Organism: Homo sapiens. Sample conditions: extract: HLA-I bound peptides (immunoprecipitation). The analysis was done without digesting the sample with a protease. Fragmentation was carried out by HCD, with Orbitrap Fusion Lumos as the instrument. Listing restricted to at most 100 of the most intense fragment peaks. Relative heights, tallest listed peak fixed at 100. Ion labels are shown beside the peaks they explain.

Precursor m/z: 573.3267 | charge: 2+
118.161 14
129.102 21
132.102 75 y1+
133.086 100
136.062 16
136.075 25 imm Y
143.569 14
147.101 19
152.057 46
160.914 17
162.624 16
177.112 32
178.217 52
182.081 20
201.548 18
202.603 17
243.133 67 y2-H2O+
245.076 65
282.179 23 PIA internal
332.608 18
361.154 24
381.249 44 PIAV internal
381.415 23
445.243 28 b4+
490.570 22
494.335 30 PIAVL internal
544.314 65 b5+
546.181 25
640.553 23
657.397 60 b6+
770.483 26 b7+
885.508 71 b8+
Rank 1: YPIAVLIDEL (confidence 99%)
Modifications: none
Precursor mass error: +0.8 ppm
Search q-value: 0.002
Measured neutral mass: 1144.639 Da
Order not fixed by the main ion series: Y1-A4